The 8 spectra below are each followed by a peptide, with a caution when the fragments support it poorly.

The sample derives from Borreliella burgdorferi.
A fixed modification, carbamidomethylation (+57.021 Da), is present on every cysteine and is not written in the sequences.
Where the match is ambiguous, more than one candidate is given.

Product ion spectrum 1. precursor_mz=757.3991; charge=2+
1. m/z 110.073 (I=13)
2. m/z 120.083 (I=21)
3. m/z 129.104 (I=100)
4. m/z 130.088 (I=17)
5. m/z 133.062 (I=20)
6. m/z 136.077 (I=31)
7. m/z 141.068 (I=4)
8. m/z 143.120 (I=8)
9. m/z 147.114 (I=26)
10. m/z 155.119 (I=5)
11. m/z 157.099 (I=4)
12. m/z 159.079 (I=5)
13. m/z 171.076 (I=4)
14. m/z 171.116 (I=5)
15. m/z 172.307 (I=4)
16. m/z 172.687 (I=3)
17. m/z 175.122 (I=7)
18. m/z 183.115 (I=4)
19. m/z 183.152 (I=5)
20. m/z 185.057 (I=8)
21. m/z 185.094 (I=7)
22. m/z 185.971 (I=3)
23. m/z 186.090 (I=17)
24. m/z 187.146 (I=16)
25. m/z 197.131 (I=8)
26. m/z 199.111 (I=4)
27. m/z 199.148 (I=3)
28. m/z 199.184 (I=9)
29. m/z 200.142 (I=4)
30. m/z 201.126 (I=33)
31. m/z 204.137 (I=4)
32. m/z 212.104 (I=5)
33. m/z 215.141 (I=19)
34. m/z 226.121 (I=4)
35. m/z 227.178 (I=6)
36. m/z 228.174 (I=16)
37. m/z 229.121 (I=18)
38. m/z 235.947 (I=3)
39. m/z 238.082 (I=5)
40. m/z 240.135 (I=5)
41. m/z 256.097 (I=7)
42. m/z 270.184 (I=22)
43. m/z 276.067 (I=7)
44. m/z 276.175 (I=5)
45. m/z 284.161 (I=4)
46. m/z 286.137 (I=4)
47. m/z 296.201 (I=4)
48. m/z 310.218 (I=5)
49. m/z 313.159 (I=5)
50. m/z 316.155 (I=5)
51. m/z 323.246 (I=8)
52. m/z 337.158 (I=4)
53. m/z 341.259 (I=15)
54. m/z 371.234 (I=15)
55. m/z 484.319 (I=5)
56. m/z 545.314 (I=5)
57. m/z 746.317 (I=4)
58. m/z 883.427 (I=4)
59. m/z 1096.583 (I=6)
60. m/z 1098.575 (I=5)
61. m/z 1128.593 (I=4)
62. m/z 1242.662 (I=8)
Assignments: no ion series assigned
Proposed sequence: unknown

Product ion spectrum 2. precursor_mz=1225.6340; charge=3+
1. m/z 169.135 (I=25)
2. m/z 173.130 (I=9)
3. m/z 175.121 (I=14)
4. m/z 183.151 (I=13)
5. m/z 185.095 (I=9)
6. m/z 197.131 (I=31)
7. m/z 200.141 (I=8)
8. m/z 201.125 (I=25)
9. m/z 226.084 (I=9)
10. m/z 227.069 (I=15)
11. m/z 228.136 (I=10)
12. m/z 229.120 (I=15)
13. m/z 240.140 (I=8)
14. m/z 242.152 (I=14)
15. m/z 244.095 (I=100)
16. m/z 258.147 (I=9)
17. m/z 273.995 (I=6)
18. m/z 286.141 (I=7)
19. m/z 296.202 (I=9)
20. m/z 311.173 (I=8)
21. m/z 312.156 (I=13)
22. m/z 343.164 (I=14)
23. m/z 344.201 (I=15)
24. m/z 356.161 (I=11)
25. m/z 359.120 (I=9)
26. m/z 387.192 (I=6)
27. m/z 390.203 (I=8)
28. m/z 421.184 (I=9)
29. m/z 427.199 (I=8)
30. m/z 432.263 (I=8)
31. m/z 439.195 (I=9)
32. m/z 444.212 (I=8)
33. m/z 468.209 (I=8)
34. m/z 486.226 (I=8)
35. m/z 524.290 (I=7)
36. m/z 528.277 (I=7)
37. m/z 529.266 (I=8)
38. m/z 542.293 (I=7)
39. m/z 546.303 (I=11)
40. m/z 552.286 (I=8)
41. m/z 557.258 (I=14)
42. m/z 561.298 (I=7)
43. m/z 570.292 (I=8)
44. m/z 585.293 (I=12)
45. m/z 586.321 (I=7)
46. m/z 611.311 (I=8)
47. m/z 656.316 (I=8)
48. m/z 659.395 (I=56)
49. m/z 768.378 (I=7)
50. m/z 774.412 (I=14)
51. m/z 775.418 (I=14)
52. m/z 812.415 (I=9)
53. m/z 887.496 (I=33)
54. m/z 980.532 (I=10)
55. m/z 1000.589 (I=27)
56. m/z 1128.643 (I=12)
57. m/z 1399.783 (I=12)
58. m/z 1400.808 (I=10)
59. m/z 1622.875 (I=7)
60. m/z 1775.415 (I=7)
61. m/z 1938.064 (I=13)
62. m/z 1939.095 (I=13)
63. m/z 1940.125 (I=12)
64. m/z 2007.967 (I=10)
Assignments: no ion series assigned
Proposed sequence: no reliable match

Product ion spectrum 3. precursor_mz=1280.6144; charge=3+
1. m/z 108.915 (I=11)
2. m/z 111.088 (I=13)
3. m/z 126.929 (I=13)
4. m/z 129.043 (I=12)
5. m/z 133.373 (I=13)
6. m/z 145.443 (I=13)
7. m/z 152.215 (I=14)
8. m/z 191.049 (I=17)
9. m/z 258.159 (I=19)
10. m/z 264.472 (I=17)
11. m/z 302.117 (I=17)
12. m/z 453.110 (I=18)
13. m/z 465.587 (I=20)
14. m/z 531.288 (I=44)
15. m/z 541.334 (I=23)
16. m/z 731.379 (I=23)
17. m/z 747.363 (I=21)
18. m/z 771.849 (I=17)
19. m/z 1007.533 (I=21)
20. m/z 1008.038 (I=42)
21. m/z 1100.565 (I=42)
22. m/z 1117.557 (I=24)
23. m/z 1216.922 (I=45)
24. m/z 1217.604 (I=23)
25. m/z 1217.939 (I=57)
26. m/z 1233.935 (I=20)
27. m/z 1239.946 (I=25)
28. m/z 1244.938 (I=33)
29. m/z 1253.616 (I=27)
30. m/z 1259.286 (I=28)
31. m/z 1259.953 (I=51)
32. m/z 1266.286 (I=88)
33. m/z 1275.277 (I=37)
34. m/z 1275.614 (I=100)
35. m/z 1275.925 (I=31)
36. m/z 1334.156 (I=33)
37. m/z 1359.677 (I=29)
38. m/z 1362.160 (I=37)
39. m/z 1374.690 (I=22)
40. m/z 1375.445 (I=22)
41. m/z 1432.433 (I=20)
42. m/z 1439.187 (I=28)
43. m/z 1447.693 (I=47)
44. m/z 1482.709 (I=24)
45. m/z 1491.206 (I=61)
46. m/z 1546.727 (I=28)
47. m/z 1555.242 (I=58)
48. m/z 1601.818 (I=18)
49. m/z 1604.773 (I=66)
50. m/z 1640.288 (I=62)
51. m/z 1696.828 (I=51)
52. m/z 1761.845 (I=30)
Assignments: no ion series assigned
Proposed sequence: none found

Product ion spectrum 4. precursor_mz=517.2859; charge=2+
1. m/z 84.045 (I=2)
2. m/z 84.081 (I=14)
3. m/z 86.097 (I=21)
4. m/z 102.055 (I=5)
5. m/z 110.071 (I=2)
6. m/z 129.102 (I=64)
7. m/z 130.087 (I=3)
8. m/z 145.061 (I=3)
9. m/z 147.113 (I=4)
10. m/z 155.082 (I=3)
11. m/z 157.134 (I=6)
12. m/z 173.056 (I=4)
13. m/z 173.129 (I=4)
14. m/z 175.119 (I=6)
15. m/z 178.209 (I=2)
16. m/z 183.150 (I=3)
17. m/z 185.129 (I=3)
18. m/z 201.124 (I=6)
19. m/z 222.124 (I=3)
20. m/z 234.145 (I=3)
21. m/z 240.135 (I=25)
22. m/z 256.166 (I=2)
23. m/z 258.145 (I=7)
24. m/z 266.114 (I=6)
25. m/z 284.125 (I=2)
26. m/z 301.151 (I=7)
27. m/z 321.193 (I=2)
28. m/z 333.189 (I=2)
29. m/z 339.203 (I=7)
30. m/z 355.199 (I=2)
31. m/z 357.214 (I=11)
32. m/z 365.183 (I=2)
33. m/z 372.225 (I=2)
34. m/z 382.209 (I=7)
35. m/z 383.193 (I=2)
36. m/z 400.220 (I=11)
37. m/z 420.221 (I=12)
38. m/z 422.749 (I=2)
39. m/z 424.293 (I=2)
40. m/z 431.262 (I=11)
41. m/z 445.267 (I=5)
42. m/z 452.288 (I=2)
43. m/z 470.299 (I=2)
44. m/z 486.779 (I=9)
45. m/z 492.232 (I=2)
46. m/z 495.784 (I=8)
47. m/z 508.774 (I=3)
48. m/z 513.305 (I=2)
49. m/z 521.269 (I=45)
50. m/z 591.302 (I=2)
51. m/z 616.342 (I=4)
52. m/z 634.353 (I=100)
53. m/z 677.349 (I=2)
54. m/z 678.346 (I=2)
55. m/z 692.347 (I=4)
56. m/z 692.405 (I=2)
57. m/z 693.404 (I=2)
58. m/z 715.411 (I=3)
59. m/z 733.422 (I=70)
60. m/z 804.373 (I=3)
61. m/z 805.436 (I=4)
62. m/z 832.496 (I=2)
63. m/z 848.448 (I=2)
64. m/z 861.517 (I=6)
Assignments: no ion series assigned
Proposed sequence: not identified

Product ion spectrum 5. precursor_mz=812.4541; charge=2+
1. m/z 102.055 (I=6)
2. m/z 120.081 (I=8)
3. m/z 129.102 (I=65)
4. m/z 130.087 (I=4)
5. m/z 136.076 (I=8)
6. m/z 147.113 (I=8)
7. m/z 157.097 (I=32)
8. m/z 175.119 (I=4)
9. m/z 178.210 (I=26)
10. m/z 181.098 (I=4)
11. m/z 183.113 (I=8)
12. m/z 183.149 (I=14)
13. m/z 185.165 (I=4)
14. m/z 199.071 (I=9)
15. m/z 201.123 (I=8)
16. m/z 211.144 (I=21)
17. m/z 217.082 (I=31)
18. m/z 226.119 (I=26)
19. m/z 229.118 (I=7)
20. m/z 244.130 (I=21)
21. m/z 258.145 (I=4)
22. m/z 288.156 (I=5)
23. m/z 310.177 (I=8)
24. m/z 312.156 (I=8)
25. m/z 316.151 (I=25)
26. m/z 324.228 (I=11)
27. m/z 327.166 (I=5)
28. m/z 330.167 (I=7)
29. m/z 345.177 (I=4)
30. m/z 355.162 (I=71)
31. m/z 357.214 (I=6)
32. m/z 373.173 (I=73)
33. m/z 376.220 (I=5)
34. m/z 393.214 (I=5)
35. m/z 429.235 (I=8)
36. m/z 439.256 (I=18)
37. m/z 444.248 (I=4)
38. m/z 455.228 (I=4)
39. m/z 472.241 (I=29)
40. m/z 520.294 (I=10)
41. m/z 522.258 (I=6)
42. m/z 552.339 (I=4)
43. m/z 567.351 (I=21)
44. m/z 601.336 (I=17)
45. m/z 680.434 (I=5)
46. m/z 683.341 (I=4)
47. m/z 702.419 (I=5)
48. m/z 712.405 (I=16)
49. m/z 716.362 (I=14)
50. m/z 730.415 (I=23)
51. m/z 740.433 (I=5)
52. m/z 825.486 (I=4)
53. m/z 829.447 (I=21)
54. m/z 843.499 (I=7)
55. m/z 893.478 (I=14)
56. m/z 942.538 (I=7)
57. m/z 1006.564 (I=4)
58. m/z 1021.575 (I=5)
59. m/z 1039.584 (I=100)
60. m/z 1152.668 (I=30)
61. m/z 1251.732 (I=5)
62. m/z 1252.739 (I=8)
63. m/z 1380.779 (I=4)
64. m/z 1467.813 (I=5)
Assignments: {"y1": 147.113, "y2": 310.177, "y4": 601.336, "y5": 716.362, "y6": 829.447, "y7": 942.538, "y8": 1039.584, "y8²⁺": 520.294, "y9": 1152.668, "y10": 1251.732, "y11": 1380.779, "y12": 1467.813, "y1-H2O": 129.102, "y1-NH3": 130.087, "y3-H2O": 455.228, "y8-H2O": 1021.575, "internal SEV": 316.151, "internal LPI": 324.228, "internal LDK": 357.214, "internal SEVL": 429.235, "internal EVLP": 439.256, "internal PILDK": 567.351, "internal PILDKY": 730.415, "immonium E": 102.055, "immonium Y": 136.076, "y10 M+1": 1252.739}
Proposed sequence: (+42.01)-ISEVLPILDKYYK as its M+1 isotope [0.99]

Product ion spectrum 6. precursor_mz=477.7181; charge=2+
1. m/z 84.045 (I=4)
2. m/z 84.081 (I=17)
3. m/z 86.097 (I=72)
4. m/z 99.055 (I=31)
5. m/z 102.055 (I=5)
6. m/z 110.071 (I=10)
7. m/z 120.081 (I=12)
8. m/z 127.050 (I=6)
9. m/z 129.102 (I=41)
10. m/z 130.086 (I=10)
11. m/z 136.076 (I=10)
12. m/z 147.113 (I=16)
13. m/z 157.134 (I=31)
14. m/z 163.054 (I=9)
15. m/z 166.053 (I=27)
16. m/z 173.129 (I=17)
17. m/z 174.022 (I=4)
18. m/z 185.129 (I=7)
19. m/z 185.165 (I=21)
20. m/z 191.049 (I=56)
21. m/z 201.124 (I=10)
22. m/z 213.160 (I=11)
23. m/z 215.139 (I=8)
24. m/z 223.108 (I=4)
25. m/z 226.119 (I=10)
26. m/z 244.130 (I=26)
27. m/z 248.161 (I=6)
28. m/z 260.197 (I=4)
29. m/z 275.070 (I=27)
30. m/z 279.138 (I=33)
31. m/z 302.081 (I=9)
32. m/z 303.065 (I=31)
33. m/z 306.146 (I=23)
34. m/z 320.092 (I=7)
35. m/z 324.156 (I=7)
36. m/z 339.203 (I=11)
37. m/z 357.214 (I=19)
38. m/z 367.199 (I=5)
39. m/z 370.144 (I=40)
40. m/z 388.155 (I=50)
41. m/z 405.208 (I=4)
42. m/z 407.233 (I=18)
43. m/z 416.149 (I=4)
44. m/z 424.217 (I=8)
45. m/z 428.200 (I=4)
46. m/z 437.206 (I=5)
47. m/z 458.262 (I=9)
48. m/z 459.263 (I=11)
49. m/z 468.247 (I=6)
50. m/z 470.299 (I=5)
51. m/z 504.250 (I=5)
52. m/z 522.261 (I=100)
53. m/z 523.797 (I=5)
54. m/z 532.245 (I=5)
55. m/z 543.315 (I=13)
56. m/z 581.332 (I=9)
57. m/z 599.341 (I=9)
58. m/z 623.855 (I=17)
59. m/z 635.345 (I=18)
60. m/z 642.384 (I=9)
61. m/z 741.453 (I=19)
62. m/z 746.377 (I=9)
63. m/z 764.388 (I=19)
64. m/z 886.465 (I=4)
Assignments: {"y1": 166.053, "y2": 279.138, "y3": 407.233, "y4": 522.261, "y5": 635.345, "y6": 764.388, "y2-CH4SO": 215.139, "y4-CH4SO": 458.262, "y4-H2O": 504.250, "y6-H2O": 746.377, "internal IDK": 357.214, "internal IDKL": 470.299, "immonium E-H2O": 84.045, "immonium K-NH3": 84.081, "immonium L/I": 86.097, "immonium E": 102.055}
Proposed sequence: (+42.01)-M(+15.99)EIDKLM(+15.99) as its M+1 isotope [0.90]

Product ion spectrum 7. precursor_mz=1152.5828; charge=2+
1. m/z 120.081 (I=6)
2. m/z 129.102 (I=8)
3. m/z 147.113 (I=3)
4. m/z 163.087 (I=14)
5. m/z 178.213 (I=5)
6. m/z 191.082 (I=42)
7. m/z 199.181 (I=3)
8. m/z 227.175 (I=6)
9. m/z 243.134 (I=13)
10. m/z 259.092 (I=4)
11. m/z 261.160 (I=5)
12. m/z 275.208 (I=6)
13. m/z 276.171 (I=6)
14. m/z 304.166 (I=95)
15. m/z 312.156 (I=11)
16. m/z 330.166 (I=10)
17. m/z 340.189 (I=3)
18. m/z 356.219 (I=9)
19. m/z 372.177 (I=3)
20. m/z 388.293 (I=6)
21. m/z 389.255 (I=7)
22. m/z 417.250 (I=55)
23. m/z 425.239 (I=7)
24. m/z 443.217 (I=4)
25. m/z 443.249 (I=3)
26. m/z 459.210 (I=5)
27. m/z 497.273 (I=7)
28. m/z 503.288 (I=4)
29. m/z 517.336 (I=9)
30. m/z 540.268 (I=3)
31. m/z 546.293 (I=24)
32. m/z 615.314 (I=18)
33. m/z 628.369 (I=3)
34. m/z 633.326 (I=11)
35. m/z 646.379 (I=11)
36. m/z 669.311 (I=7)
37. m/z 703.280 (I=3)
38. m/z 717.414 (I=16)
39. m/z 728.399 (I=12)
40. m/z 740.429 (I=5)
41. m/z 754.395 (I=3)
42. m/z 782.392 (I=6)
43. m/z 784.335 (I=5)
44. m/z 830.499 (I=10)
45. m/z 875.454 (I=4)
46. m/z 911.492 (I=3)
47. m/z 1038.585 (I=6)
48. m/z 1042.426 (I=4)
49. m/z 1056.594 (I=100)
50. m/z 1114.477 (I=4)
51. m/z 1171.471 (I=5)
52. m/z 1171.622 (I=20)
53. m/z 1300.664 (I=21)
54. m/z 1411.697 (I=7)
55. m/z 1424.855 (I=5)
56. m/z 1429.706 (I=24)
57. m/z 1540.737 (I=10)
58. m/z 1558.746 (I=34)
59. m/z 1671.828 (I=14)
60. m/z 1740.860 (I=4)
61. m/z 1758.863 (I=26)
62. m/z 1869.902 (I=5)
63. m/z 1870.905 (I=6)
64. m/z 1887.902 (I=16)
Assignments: {"y1": 147.113, "y2": 275.208, "y3": 388.293, "y4": 517.336, "y5": 646.379, "y6": 717.414, "y7": 830.499, "y9": 1056.594, "y10": 1171.622, "y11": 1300.664, "y12": 1429.706, "y13": 1558.746, "y14": 1671.828, "y15": 1758.863, "y16": 1887.902, "y1-H2O": 129.102, "y5-H2O": 628.369, "y9-H2O": 1038.585, "y12-H2O": 1411.697, "y13-H2O": 1540.737, "y15-H2O": 1740.860, "y16-H2O": 1869.902, "internal II-CO": 199.181, "internal II": 227.175, "internal IE": 243.134, "internal EE": 259.092, "internal IES-H2O": 312.156, "internal IES": 330.166, "internal PEL": 340.189, "internal IIE": 356.219, "internal LEE": 372.177, "internal ELAE": 443.217, "internal IIES": 443.249, "internal ESLE": 459.210, "internal PELAE": 540.268, "internal PELAEE": 669.311, "immonium F": 120.081, "y16-H2O M+1": 1870.905}
Proposed sequence: (+42.01)-FIIESLEEEDPELAEEIKK as its M+1 isotope [0.99]

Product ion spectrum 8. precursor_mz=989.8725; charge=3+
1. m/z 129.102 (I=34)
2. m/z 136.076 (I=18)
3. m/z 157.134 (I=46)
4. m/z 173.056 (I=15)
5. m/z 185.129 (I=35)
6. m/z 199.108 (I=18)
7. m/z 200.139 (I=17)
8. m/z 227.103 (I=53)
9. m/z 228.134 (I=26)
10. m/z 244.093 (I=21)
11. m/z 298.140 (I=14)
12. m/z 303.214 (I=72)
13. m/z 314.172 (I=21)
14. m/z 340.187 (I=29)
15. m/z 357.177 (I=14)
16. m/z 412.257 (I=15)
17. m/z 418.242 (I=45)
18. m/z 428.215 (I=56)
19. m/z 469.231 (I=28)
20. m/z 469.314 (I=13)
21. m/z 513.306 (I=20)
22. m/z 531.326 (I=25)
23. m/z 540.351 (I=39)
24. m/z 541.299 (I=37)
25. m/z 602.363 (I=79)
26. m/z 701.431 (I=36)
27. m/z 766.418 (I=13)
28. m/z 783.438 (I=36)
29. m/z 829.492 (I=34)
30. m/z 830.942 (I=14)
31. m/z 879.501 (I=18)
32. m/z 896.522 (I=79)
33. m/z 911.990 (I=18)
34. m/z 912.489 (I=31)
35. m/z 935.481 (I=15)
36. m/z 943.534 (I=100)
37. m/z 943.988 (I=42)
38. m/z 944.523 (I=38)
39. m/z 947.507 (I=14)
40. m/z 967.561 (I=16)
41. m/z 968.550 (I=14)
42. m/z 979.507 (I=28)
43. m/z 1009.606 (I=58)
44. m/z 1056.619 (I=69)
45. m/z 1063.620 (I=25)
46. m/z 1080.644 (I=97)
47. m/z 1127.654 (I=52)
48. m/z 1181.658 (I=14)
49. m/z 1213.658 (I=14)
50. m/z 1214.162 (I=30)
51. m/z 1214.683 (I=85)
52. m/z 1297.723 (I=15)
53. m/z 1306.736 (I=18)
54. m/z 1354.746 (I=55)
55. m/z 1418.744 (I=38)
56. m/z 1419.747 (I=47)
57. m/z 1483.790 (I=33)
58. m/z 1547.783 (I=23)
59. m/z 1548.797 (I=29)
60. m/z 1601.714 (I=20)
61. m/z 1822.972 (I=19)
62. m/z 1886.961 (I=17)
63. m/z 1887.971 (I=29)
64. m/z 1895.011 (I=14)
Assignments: {"y2": 303.214, "y3": 418.242, "y4": 531.326, "y5": 602.363, "y6": 701.431, "y7": 829.492, "y8": 943.534, "y9": 1056.619, "y10": 1127.654, "y11": 1214.683, "y13": 1418.744, "y14": 1547.783, "y15²⁺": 830.942, "y17": 1886.961, "y17²⁺": 943.988, "y18²⁺": 979.507, "y22²⁺": 1213.658, "b2": 185.129, "b3": 314.172, "b4": 428.215, "b5": 541.299, "b7": 783.438, "b8": 896.522, "b9": 1009.606, "b10": 1080.644, "b12": 1306.736, "y1-H2O": 129.102, "y12-CH4SO": 1297.723, "y13-CH4SO": 1354.746, "y17-CH4SO": 1822.972, "y17-CH4SO²⁺": 911.990, "y17-NH3²⁺": 935.481, "y18-CH4SO²⁺": 947.507, "y22-CH4SO²⁺": 1181.658, "b7-NH3": 766.418, "b8-NH3": 879.501, "b10-NH3": 1063.620, "a2": 157.134, "a5": 513.306, "p²⁺": 1483.790, "internal PE-CO": 199.108, "internal NI-CO": 200.139, "internal PE": 227.103, "internal NI": 228.134, "internal EN": 244.093, "internal APE": 298.140, "internal PEL": 340.187, "internal IEN": 357.177, "internal NIIA": 412.257, "internal PELE": 469.231, "internal IKNI": 469.314, "y17-CH4SO²⁺ M+1": 912.489, "y8 M+1": 944.523, "y22²⁺ M+1": 1214.162, "y13 M+1": 1419.747, "y14 M+1": 1548.797, "y17 M+1": 1887.971}
Proposed sequence: AIENIKNIIAPELEGM(+15.99)SALNQVAIDRK as its M+1 isotope [0.99]